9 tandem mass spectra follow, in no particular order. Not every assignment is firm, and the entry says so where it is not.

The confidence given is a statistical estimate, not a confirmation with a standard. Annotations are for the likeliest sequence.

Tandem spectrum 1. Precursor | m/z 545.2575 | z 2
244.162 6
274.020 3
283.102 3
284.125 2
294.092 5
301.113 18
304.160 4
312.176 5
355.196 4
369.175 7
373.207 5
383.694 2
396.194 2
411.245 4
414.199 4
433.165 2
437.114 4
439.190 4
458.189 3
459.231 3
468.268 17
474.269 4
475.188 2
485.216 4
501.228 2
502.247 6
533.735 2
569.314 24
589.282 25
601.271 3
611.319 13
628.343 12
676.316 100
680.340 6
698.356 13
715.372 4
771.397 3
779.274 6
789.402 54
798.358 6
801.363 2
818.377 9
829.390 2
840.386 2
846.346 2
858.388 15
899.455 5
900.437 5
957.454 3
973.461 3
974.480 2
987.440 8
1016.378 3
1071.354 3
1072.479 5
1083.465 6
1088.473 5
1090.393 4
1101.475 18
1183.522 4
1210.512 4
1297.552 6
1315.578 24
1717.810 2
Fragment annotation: y2 = 244.162, y3 = 373.207, y4 = 502.247, y5 = 589.282, y6 = 676.316, y7 = 789.402, y8++ = 459.231, y9 = 974.480, b3 = 301.113, b4 = 414.199, b5 = 501.228, b8 = 846.346, y3-H2O = 355.196, y4-NH3 = 485.216, y7-H2O = 771.397, y8-H2O = 899.455, y8-NH3 = 900.437, y9-NH3 = 957.454, b3-H2O = 283.102, b4-H2O = 396.194
Candidate peptides:
* N[+0.9840]GQISSEEPK (very strong, 99%)
Chemical formula: C44H72N12O20
Calculated mass: 1088.4986 Da
Share of listed intensity explained: 48%
Protein match: Caldesmon (CALD1, Q05682)
Protein positions: 230-239
Organism: Homo sapiens

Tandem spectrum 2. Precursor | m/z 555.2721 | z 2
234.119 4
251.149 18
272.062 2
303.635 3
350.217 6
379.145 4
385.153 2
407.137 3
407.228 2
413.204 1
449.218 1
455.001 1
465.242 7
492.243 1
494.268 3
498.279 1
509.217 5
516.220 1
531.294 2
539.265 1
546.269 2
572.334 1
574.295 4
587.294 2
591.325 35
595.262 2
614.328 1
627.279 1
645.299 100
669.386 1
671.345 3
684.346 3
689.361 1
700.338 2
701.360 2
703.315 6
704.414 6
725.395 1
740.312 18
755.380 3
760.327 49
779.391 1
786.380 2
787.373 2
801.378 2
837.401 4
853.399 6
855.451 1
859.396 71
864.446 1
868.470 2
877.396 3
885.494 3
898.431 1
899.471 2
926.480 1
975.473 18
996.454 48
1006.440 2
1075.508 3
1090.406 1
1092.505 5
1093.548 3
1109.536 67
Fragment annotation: y5 = 645.299, y6 = 760.327, y7 = 859.396, y8 = 996.454, b2 = 251.149, b3 = 350.217, b4 = 465.242, prec-H2O++ = 546.269, prec = 1109.536
Candidate peptides:
* LHVDPEN[-17.0265]FR (weak, 55%)

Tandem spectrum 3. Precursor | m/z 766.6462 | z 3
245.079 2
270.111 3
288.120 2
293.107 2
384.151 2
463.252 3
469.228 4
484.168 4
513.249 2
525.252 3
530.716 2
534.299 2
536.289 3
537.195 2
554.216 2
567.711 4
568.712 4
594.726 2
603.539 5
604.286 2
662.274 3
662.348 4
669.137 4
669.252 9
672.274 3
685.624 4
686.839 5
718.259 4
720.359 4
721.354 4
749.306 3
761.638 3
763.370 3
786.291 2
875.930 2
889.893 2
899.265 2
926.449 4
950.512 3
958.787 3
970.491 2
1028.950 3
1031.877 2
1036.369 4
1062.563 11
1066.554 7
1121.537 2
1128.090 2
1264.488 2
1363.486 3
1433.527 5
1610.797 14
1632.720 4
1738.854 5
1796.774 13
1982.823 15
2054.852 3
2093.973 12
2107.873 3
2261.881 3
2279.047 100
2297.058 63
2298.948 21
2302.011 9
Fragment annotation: y5 = 463.252, y6 = 534.299, y8 = 720.359, y11++ = 525.252, y13++ = 604.286, y17 = 1796.774, y19 = 1982.823, b2 = 245.079, b12 = 1363.486, y17-H2O++ = 889.893, b5-H2O = 484.168, b9-H2O++ = 537.195, b13-NH3 = 1433.527, b20-H2O++ = 1031.877, a3 = 288.120
Candidate peptides:
* EDAGEYEC[+57.0215]HASNSQGQ[+0.9840]ASASAK (weak, 45%)
* EDAGEYEC[+57.0215]HASN[+0.9840]SQGQASASAK (very weak, 15%)
* EDAGEYEC[+57.0215]HASNSQ[+0.9840]GQASASAK (very weak, 10%)

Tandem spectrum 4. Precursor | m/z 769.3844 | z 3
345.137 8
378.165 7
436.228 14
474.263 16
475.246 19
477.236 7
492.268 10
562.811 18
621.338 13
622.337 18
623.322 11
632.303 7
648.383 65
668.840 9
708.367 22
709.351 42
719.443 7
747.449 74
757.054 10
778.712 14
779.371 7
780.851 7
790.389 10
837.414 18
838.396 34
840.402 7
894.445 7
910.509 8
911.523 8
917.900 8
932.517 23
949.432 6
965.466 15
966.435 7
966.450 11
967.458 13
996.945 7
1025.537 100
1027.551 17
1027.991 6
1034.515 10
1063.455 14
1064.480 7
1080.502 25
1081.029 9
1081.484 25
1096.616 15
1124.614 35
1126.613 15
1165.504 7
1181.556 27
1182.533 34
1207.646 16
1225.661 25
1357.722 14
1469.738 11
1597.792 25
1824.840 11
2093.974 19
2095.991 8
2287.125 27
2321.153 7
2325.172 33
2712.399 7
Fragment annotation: y4 = 474.263, y5 = 621.338, y6 = 708.367, y7 = 837.414, y8 = 966.450, y9 = 1081.484, y10 = 1182.533, b5 = 436.228, b7 = 648.383, b8 = 747.449, b9 = 910.509, b10 = 1025.537, b11 = 1124.614, b11++ = 562.811, b12 = 1225.661, b14 = 1469.738, b20++ = 1080.502, y8-NH3 = 949.432, y9-H2O = 1063.455, y10-NH3 = 1165.504, y11-H2O++ = 632.303, y19-NH3++ = 1081.029, b12-H2O = 1207.646, b18-NH3++ = 965.466, a11 = 1096.616, VYD internal = 378.165, VVYD internal = 477.236, y8 M+1 = 967.458
Candidate peptides:
* GAHGIIVVYDVTDQ[+0.9840]ESFNNVK (weak, 60%)
* GAHGIIVVYDVTDQESFN[+0.9840]NVK (very weak, 15%)
* GAHGIIVVYDVTDQESFNN[+0.9840]VK (very weak, 10%)
* GAHGIIVVYDVTDQESFNNVK picked at isotope +1 (very weak, 5%)
Protein match: Ras-related protein Rab-1A (RAB1A, P62820)
Protein positions: 83-103
Organism: Homo sapiens

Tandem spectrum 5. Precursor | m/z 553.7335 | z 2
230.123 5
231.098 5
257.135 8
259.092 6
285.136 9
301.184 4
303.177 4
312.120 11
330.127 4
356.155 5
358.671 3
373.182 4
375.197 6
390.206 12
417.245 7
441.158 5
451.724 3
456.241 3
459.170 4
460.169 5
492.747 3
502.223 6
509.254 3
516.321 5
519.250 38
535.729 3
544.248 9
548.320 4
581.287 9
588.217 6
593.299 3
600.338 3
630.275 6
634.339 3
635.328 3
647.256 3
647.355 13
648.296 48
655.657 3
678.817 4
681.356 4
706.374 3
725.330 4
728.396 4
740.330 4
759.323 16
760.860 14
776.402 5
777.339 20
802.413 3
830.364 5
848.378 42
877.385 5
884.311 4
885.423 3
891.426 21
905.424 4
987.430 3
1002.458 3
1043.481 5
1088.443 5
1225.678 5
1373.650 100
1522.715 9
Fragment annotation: y2 = 303.177, y3 = 390.206, y4 = 519.250, y5 = 648.296, y6 = 777.339, y7 = 848.378, b2 = 259.092, b3 = 330.127, b4 = 459.170, b5 = 588.217, y3-NH3 = 373.182, y4-NH3 = 502.223, y5-H2O = 630.275, y6-H2O = 759.323, y7-H2O = 830.364, b3-H2O = 312.120, b4-H2O = 441.158, a2 = 231.098
Candidate peptides:
* EEAEEESQR (very strong, 99%)
Chemical formula: C42H67N13O22
Calculated mass: 1105.4524 Da
Share of listed intensity explained: 41%
Protein match: Myosin-11 (MYH11, P35749)
Protein positions: 1887-1895
Organism: Homo sapiens
Peptide ends: one end was not made by the enzyme

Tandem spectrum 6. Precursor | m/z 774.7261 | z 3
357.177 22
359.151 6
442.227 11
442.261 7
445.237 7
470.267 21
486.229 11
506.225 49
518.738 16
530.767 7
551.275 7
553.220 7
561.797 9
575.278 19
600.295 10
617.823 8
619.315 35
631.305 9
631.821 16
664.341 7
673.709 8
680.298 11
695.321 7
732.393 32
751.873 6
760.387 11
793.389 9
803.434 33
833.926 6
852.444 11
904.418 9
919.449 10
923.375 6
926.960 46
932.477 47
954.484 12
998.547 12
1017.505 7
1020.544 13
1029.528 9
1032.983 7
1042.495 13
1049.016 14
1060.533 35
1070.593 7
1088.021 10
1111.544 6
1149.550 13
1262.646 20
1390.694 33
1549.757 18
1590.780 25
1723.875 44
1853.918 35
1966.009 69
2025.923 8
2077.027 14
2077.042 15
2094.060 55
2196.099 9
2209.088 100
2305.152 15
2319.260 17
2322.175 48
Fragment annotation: y3 = 359.151, y4 = 506.225, y5 = 619.315, y6 = 732.393, y7 = 803.434, y8 = 932.477, y9 = 1060.533, y9++ = 530.767, y14++ = 833.926, y15 = 1723.875, y16++ = 926.960, y17 = 1966.009, y18 = 2094.060, y19 = 2209.088, b3 = 357.177, b4 = 470.267, b9++ = 518.738, b10 = 1149.550, b10++ = 575.278, b11 = 1262.646, b11++ = 631.821, b12 = 1390.694, b13++ = 760.387, b14 = 1590.780, b15++ = 852.444, y18-NH3 = 2077.027, b13-NH3++ = 751.873, prec = 2322.175
Candidate peptides:
* IDQLEGDHQLIQEALIFDN[-17.0265]K (moderate, 70%)

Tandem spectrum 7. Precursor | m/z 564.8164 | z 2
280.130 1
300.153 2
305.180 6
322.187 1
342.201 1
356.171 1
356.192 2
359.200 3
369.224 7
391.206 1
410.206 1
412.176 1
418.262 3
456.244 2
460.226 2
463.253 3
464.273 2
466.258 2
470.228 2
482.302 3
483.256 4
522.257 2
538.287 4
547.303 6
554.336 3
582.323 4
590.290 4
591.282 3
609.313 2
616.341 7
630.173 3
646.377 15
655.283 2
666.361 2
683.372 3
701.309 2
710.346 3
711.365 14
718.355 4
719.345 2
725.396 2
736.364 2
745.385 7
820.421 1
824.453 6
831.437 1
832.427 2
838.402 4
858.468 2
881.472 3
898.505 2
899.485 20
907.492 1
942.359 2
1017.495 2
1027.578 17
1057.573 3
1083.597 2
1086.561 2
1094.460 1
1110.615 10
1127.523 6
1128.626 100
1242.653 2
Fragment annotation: y3 = 305.180, y4 = 418.262, y5 = 547.303, y6 = 646.377, y9 = 899.485, y10 = 1027.578, b5 = 483.256, b6 = 582.323, b7 = 711.365, b7++ = 356.192, b8 = 824.453, b9++ = 463.253, y9-H2O = 881.472, b9-H2O = 907.492, a7 = 683.372, prec = 1128.626, VEI internal = 342.201
Candidate peptides:
* TKD[-18.0106]GVVEITGK (strong, 85%)
Chemical formula: C49H85N13O17
Calculated mass: 1127.6186 Da
Share of listed intensity explained: 63%
Protein match: Heat shock protein beta-1 (HSPB1, P04792)
Protein positions: 113-123
Organism: Homo sapiens

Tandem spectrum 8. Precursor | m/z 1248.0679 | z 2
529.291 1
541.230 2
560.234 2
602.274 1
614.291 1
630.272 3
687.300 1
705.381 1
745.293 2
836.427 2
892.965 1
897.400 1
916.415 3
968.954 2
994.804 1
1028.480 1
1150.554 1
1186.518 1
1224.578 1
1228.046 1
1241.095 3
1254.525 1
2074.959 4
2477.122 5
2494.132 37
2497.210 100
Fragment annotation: y7 = 705.381, y8 = 836.427, y11 = 1224.578, y19++ = 968.954, b7 = 630.272, b8 = 745.293, b11 = 1028.480, b6-H2O = 541.230, b10-H2O = 897.400, b14-NH3 = 1254.525
Candidate peptides:
* AEGSDVAN[+0.9840]AVLDGADC[+57.0215]IMLSGETAK (strong, 90%)
Chemical formula: C101H167N27O42S2
Calculated mass: 2494.1203 Da
Share of listed intensity explained: 9%
Protein match: Pyruvate kinase PKM (PKM, P14618)
Protein positions: 343-367
Organism: Homo sapiens

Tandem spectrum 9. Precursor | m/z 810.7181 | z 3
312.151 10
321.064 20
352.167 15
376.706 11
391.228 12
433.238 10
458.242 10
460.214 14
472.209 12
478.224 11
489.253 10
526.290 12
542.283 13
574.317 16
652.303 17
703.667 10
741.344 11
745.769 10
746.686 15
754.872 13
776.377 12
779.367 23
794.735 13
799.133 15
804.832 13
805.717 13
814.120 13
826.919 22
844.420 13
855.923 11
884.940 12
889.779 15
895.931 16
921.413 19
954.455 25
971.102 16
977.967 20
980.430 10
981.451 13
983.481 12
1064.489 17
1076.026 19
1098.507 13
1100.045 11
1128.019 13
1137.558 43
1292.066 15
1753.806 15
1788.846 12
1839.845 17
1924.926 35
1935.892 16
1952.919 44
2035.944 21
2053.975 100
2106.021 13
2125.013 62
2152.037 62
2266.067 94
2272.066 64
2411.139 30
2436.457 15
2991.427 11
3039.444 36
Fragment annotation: y15 = 1839.845, y16 = 1952.919, y17 = 2053.975, y18 = 2125.013, y19 = 2272.066, b5 = 478.224, b15++ = 855.923, b17 = 1924.926, b19++ = 1076.026, y16-NH3 = 1935.892, y17-H2O = 2035.944, y19-NH3++ = 1128.019, b5-H2O = 460.214, b17-NH3++ = 954.455
Candidate peptides:
* GTFATLSELHC[+57.0215]DKLHVDPENF (weak, 60%)

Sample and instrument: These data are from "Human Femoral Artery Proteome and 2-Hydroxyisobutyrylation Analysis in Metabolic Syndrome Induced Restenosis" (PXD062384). The sample is from Homo sapiens. Digestion enzyme: trypsin. Spectra were acquired on timsTOF Pro. Multiply charged fragments may be listed at their singly charged m/z, since the data were charge-deconvoluted.